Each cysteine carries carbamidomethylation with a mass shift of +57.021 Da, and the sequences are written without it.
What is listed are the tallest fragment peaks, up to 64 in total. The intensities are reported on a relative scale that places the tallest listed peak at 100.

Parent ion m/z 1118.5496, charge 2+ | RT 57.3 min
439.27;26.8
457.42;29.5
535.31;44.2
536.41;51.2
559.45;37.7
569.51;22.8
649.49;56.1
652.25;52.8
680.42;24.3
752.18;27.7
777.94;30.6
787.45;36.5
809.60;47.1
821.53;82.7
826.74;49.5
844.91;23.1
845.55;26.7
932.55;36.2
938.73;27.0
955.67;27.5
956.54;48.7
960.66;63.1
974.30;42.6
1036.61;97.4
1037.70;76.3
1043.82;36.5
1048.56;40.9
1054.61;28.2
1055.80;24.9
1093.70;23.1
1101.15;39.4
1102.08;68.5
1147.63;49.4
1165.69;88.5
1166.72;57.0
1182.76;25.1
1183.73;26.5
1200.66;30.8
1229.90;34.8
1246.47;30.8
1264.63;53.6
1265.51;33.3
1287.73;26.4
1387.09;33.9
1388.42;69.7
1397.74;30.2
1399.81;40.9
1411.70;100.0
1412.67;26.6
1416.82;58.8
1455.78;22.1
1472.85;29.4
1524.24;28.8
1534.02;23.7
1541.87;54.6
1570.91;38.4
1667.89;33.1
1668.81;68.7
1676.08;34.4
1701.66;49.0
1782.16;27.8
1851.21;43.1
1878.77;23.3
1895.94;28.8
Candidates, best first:
#1 QVDLLQQFVESQGDNPYQK (prob. 99%)
Share of listed intensity explained: 40%
Protein match: Vinculin (ACA1_232820, L8H0Z3)
Protein's organism: Acanthamoeba castellanii
Observed mass: 2235.085 Da
Residues the ladder does not order: Q1-L5, P16-K19
Matched peaks:
439.27;26.8 [b4-NH3]
457.42;29.5 [?]
535.31;44.2 [y4]
536.41;51.2 [?]
559.45;37.7 [?]
569.51;22.8 [b5]
649.49;56.1 [y5]
652.25;52.8 [?]
680.42;24.3 [b6-NH3]
752.18;27.7 [?]
777.94;30.6 [?]
787.45;36.5 [?]
809.60;47.1 [?]
821.53;82.7 [y7]
826.74;49.5 [?]
844.91;23.1 [?]
845.55;26.7 [?]
932.55;36.2 [?]
938.73;27.0 [y16-H2O(2+)]
955.67;27.5 [b8-NH3]
956.54;48.7 [?]
960.66;63.1 [?]
974.30;42.6 [?]
1036.61;97.4 [y9]
1037.70;76.3 [y9 M+1]
1043.82;36.5 [?]
1048.56;40.9 [?]
1054.61;28.2 [b9-NH3 or y18(2+)]
1055.80;24.9 [?]
1093.70;23.1 [?]
1101.15;39.4 [?]
1102.08;68.5 [?]
1147.63;49.4 [?]
1165.69;88.5 [y10]
1166.72;57.0 [y10 M+1]
1182.76;25.1 [b10-H2O]
1183.73;26.5 [b10-NH3]
1200.66;30.8 [b10]
1229.90;34.8 [?]
1246.47;30.8 [?]
1264.63;53.6 [y11]
1265.51;33.3 [y11 M+1]
1287.73;26.4 [b11]
1387.09;33.9 [?]
1388.42;69.7 [?]
1397.74;30.2 [?]
1399.81;40.9 [?]
1411.70;100.0 [y12]
1412.67;26.6 [y12 M+1]
1416.82;58.8 [?]
1455.78;22.1 [b13-NH3]
1472.85;29.4 [b13]
1524.24;28.8 [?]
1534.02;23.7 [?]
1541.87;54.6 [?]
1570.91;38.4 [?]
1667.89;33.1 [y14]
1668.81;68.7 [?]
1676.08;34.4 [?]
1701.66;49.0 [?]
1782.16;27.8 [?]
1851.21;43.1 [?]
1878.77;23.3 [?]
1895.94;28.8 [?]

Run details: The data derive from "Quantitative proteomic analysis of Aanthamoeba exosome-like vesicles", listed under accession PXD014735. The sample was obtained from Acanthamoeba castellanii. Sample details: strain: ATCC 30010; material: extracellular vesicles from culture supernatant; medium: PYG medium (proteose peptone yeast extract glucose); extract: exosome-like vesicle protein, trypsin digest, desalted. Peptides were generated by digestion with trypsin. Fragmentation: CID; instrument: LTQ Orbitrap. Fragment m/z values are accurate only to about 0.5.